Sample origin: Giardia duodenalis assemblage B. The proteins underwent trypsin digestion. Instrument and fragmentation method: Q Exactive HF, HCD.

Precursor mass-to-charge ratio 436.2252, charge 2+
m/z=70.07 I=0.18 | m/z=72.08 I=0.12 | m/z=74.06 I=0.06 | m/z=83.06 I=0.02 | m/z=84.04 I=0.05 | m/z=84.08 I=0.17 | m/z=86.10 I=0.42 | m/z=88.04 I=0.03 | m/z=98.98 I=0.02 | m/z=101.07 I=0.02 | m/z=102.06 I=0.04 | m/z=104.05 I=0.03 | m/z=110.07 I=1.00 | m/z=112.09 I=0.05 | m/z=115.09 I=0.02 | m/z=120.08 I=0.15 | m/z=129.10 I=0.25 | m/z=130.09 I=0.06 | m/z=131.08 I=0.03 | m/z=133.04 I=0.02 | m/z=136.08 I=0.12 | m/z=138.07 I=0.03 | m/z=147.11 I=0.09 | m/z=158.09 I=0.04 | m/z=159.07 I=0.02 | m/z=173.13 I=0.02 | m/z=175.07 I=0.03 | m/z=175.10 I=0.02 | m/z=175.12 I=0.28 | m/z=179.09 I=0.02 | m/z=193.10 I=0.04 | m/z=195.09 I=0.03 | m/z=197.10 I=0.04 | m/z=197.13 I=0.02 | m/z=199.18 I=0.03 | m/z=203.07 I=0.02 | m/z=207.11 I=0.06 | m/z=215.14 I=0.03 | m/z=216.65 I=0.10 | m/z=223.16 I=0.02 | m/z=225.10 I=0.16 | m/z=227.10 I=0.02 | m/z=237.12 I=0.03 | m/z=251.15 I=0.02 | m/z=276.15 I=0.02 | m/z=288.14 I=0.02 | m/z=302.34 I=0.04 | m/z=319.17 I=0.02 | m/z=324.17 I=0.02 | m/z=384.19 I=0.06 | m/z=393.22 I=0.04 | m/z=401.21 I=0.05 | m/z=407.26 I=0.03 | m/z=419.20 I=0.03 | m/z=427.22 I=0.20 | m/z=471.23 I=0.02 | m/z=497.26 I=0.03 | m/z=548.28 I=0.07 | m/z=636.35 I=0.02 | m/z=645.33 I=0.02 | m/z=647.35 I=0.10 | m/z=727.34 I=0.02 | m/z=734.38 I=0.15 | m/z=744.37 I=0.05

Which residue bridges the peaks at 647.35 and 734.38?
Gap of 87.03 observed, consistent with residue mass 87.03 for serine (S).

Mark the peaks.
70.07 [imm. P], 72.08 [imm. V], 84.04 [imm. E-H2O], 102.06 [imm. E], 110.07 [imm. H], 112.09 [imm. R-NH3], 120.08 [imm. F], 158.09 [y1-NH3], 175.12 [y1], 197.10 [a2], 225.10 [b2], 227.10 [PE internal], 324.17 [b3], 384.19 [y3-NH3], 401.21 [y3], 427.22 [precursor-H2O^2+], 471.23 [b4], 548.28 [y4], 647.35 [y5], 734.38 [y6]

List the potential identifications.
{"HSVFPER": "99%"}

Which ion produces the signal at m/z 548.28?
Ion: y4. m/z: 548.28. Corresponds to the last 4 residues (FPER), charge 1+.

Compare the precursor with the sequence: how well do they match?
Using the theoretical m/z of 436.2247, one obtains an error of +1.2 ppm.